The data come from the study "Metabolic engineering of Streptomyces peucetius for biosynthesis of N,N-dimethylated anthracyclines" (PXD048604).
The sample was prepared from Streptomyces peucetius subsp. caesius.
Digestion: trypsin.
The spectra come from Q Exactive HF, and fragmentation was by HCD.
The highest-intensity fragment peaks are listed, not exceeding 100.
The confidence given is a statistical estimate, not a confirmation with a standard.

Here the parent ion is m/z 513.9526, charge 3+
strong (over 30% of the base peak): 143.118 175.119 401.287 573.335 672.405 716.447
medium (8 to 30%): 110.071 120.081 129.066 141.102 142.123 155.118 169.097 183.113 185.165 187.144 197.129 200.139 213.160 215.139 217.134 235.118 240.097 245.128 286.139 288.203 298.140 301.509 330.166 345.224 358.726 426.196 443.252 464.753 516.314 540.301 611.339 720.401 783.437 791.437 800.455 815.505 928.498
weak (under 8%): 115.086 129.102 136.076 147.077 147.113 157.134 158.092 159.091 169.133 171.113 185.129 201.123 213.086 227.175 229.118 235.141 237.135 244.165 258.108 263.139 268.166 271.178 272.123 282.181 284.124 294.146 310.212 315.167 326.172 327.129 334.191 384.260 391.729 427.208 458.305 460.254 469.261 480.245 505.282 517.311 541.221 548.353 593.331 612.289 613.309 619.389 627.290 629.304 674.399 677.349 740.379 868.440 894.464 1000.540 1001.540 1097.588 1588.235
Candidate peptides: {"ITLDPAEQVGDLLR": 0.99}
Formula: C67H114N18O23
Intensity explained: 45%
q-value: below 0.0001
Residues the ladder does not order: I1-T2, L3-D4
Assignments: y5 = 573.335, y3 = 401.287, y6 = 672.405, y1 = 175.119, a2 = 187.144, b2 = 215.139, internal PAE = 298.140, b4 = 443.252, b5 = 540.301, internal PAEQ = 426.196, y7-NH3 = 783.437, y7 = 800.455, b6 = 611.339, y4 = 516.314, y2 = 288.203, b2-H2O = 197.129, internal GDL = 286.139, internal TLD = 330.166, b7 = 740.379, internal DPA = 284.124, y1-NH3 = 158.092, b8 = 868.440, b3-H2O = 310.212, y7-H2O²⁺ = 391.729, y2-NH3 = 271.178, y3-NH3 = 384.260, internal LDP = 326.172, b6-H2O = 593.331, y9+i = 1001.540, internal VGD = 272.123, y9 = 1000.540, y10 = 1097.588
Likely interfering peptide: GIEQSVHAFLDAVR, 3+, precursor 514.61. Ions: b2 = 171.113, y3 = 345.224, y4 = 460.254, y6 = 720.401, y7 = 791.437, y8 = 928.498